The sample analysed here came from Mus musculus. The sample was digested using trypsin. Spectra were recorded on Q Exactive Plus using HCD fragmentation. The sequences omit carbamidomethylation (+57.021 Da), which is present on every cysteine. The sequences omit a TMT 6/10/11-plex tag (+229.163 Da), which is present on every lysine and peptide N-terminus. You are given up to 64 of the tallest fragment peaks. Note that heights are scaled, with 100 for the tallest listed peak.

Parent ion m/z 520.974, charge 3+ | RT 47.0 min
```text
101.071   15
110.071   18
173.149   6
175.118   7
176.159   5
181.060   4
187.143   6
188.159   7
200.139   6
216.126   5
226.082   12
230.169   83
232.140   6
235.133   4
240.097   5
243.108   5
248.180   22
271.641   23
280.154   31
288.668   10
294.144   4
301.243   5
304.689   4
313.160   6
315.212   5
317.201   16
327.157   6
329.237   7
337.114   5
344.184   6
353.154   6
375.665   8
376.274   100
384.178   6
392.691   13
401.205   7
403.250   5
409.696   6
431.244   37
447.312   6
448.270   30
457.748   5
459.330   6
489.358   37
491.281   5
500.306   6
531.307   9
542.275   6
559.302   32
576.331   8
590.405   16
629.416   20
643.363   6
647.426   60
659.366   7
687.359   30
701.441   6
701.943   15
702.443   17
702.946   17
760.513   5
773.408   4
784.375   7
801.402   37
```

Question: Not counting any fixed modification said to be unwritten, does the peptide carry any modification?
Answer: No, nothing to report.

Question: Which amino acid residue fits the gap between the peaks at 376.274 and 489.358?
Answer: For a gap of 113.084, the match is leucine or isoleucine (L/I), with residue mass 113.084.

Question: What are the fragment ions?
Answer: 376.274 -> y(1), 489.358 -> y(2), 590.405 -> y(3), 647.426 -> y(4), 760.513 -> y(5), 317.201 -> b(1), 431.244 -> b(2), 559.302 -> b(3), 687.359 -> b(4), 801.402 -> b(5), 629.416 -> y(4)-H2O, 315.212 -> y(4)-H2O²⁺, 542.275 -> b(3)-NH3, 784.375 -> b(5)-NH3, 403.250 -> a(2), 531.307 -> a(3), 659.366 -> a(4), 773.408 -> a(5), 243.108 -> internal NQ, 101.071 -> Imm-Q, 230.169 -> whole tag

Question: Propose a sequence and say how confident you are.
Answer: SNQQNLGTIK
Match probability: 99%
Close rivals: nothing close